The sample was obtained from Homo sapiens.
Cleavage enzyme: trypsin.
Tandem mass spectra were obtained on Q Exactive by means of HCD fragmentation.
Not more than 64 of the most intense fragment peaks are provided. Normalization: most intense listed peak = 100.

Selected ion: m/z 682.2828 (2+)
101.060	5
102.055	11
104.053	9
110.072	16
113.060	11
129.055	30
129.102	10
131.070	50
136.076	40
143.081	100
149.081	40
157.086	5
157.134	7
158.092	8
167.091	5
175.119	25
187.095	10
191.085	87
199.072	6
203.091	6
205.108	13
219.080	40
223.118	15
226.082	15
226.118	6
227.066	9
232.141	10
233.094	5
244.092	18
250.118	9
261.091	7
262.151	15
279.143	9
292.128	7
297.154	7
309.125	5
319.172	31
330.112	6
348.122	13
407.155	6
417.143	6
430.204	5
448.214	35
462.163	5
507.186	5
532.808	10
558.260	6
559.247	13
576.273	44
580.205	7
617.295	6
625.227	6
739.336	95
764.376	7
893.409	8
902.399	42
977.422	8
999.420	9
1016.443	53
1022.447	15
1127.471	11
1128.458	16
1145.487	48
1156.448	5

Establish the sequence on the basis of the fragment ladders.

Given a precursor m/z of 682.2828 and a charge of 2+, the neutral mass equals 1362.551 Da.

y-ion ladder, read starting at the C-terminus, from H2O plus a proton (19.018):
y1 175.119: +156.101 = R
y2 232.141: +57.022 = G
y3 319.172: +87.031 = S
y4 448.214: +129.042 = E
y5 576.273: +128.059 = Q
y6 739.336: +163.063 = Y
y7 902.399: +163.063 = Y
y8 1016.443: +114.044 = N
y9 1145.487: +129.044 = E
Step from the last y ion to MH+: 218.07 = a gap that fits A + M(+15.99), or M + S (order open)

b ions read from the N-terminal end; the starting point is a proton (1.007):
b2 219.080: +218.073 = a gap that fits A + M(+15.99), or M + S (order open)
b3 348.122: +129.042 = E
b4 462.163: +114.041 = N
b5 625.227: +163.064 = Y

Combined: [218.073 Da]ENYYQESGR. These steps give only the mass of each gap.

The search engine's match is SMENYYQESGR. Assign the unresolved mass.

218.073 = SM (calculated 218.073)
Peptide mass: 1362.551 Da (calculated).

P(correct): 0.99
Peak assignments:
175.119	y1 +R
232.141	y2 +G
319.172	y3 +S
448.214	y4 +E
576.273	y5 +Q
739.336	y6 +Y
902.399	y7 +Y
1016.443	y8 +N
1145.487	y9 +E
219.080	b2 +SM
348.122	b3 +E
462.163	b4 +N
625.227	b5 +Y
158.092	y1-NH3
430.204	y4-H2O
558.260	y5-H2O
559.247	y5-NH3
999.420	y8-NH3
1127.471	y9-H2O
1128.458	y9-NH3
330.112	b3-H2O
191.085	a2
226.082	int EN-H2O
233.094	int ME-CO
244.092	int EN
261.091	int ME
292.128	int YQ
407.155	int ENY
102.055	imm E
104.053	imm M
136.076	imm Y